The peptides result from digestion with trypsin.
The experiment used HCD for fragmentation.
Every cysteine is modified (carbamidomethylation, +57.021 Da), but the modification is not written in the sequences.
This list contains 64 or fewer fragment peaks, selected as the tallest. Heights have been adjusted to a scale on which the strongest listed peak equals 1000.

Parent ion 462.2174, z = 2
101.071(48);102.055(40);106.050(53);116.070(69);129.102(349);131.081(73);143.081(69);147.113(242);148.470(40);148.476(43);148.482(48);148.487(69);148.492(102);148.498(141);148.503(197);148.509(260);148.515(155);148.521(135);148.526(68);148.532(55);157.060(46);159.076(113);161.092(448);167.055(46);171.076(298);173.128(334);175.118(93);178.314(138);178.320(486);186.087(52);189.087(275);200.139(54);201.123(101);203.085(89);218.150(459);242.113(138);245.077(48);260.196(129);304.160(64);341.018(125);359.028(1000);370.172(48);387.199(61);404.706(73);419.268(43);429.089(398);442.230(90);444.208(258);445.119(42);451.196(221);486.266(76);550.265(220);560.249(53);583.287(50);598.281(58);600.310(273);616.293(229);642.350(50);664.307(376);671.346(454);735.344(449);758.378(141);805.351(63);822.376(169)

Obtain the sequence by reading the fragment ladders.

The precursor, m/z 462.2174 with charge state 2+, has neutral mass 922.420 Da.

Stepping through the y ions from the C-terminus, beginning from water plus a proton (19.018):
y1 175.118: +156.100 = R
y2 304.160: +129.042 = E
y3 451.196: +147.036 = M(+15.99)
y4 550.265: +99.069 = V
y5 664.307: +114.042 = N
y6 735.344: +71.037 = A
y7 822.376: +87.032 = S
Mass difference, last y ion to MH+: 101.05 = T

Record: peptide TSANVM(+15.99)ER, matched; mass 922.418 Da, calculated.

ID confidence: secure, 99%
Ions assigned: 671.346 = y6-CH4SO, 735.344 = y6, 161.092 = a2, 664.307 = y5, 171.076 = b2-H2O, 189.087 = b2, 600.310 = y5-CH4SO, 451.196 = y3, 550.265 = y4, 822.376 = y7, 758.378 = y7-CH4SO, 242.113 = b3-H2O, 175.118 = y1, 486.266 = y4-CH4SO, 304.160 = y2, 805.351 = y7-NH3, 387.199 = y3-CH4SO, 102.055 = immonium E